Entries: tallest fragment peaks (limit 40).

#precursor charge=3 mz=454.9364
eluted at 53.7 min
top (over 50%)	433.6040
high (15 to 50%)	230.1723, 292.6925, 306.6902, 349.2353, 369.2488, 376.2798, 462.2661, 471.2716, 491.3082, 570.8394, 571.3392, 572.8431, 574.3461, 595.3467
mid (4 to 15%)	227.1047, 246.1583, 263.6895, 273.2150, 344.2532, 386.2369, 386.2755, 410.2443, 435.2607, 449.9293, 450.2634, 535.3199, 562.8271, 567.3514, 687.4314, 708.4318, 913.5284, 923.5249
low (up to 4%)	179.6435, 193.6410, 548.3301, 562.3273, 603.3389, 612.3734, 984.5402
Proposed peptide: [+229.1629]-RPELM[+15.9949]DK[+229.1629] (95%)
Mods: a TMT 6/10/11-plex tag on the N-terminus, oxidation on M5 and a TMT 6/10/11-plex tag on K7
Elemental formula: C53[13C]8H105N13[15N]2O17S
Precursor mass error: +9.6 ppm
Bond coverage: 4 of 6
From protein: Phosphonate ABC transporter, periplasmic phosphonate-binding protein (Dhaf_1232, B8G174)
Residues: 240-246
Precursor neutral mass: 1361.787 Da
Order not shown by the fragments: P2-E3, L4-M5
Fragment annotation:
193.6410  b1 2+
230.1723  cleaved tag
246.1583  y2 2+
306.6902  b3 2+
376.2798  y1
386.2755  b1
433.6040  parent-CH4SO 3+
491.3082  y2
574.3461  y3-CH4SO
595.3467  b3-NH3
612.3734  b3
687.4314  y4-CH4SO
708.4318  b4-NH3
913.5284  y6-CH4SO
923.5249  b6-CH4SO

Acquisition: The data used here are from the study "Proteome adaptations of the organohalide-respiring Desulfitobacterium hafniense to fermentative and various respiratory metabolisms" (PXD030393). Sample organism: Desulfitobacterium hafniense DCB-2. Digest: trypsin. The spectra come from Orbitrap Fusion Lumos, and fragmentation was by HCD.